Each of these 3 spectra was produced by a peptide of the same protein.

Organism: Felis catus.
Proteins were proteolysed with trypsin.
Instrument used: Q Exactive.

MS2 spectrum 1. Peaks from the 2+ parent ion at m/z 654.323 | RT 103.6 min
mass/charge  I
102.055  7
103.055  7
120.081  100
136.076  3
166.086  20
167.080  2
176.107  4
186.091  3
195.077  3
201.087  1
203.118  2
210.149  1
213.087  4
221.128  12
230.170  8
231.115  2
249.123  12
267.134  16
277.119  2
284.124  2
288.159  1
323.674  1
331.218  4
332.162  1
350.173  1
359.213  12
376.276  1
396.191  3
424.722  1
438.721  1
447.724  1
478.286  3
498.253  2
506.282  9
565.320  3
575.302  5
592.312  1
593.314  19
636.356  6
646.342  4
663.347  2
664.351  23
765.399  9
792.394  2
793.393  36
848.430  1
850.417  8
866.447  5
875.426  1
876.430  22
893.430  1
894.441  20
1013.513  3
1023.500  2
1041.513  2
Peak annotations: 166.086 = y1, 267.134 = y2, 359.213 = b1, 506.282 = b2, 593.314 = b3, 664.351 = b4, 793.393 = b5, 894.441 = b6, 1041.513 = b7, 249.123 = y2-H2O, 396.191 = y3-H2O, 575.302 = b3-H2O, 646.342 = b4-H2O, 876.430 = b6-H2O, 1023.500 = b7-H2O, 331.218 = a1, 478.286 = a2, 565.320 = a3, 636.356 = a4, 765.399 = a5, 866.447 = a6, 1013.513 = a7, 201.087 = int. AE, 332.162 = int. TFT-H2O, 350.173 = int. TFT, 102.055 = E immonium, 120.081 = F immonium, 230.170 = cleaved tag
Possible sequences:
1) (tmt)-EFSAETFTF: 99%

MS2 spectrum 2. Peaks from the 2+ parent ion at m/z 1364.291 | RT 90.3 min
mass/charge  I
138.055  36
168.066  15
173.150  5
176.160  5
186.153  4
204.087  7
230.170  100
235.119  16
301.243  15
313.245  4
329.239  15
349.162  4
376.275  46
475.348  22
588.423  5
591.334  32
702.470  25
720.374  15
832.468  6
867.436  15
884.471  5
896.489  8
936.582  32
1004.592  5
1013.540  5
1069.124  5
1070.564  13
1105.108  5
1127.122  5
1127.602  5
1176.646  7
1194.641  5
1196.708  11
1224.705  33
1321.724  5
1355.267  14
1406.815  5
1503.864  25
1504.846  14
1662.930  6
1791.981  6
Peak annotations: 376.275 = y1, 475.348 = y2, 588.423 = y3, 702.470 = y4, 936.582 = y6, 1406.815 = y10, 1503.864 = y11, 1004.592 = y13^2, 1069.124 = y14^2, 329.239 = b1, 591.334 = b3, 720.374 = b4, 867.436 = b5, 1224.705 = b6, 1662.930 = b10, 1791.981 = b11, 896.489 = b11^2, 1013.540 = b13^2, 1070.564 = b14^2, 1127.122 = b15^2, 1176.646 = b16^2, 301.243 = a1, 1196.708 = a6, 1355.267 = precursor-H2O^2, 235.119 = int. PH, 349.162 = int. PHN, 230.170 = cleaved tag
Possible sequences:
1) (tmt)-VFDEFK(tmt)PLVEEPHNLVK(tmt): 99%

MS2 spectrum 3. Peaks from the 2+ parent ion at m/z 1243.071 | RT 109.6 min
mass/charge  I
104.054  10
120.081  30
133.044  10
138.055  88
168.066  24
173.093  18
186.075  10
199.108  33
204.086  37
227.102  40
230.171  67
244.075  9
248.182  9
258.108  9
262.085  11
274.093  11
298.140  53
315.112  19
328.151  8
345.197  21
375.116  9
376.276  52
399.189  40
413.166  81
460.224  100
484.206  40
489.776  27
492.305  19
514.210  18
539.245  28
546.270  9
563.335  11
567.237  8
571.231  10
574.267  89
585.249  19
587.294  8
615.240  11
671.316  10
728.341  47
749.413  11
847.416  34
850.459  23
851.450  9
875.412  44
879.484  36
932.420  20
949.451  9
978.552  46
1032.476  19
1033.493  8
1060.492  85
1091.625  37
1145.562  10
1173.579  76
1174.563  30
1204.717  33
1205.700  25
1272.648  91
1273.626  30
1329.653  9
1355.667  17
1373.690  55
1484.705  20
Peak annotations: 345.197 = b1, 460.224 = b2, 574.267 = b3, 671.316 = b4, 728.341 = b5, 875.412 = b6, 932.420 = b7, 1060.492 = b8, 1173.579 = b9, 1272.648 = b10, 1373.690 = b11, 1355.667 = b11-H2O, 546.270 = a3, 847.416 = a6, 258.108 = int. ADA, 298.140 = int. PEA, 328.151 = int. TPE, 399.189 = int. TPEA, 413.166 = int. PEAD, 484.206 = int. PEADA, 615.240 = int. PEADAM, 104.054 = M immonium, 120.081 = F immonium, 133.044 = C(cam) immonium, 230.171 = cleaved tag
Possible sequences:
1) (tmt)-DDNPGFGQLVTPEADAMC(cam)TAF: 99%

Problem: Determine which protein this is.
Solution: Albumin (ALB, P49064).

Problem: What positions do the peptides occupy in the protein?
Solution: DDNPGFGQLVTPEADAMCTAF (131-151), VFDEFKPLVEEPHNLVK (397-413), EFSAETFTF (525-533).

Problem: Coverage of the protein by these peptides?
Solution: Residue count: 47 covered of 608 total (8%).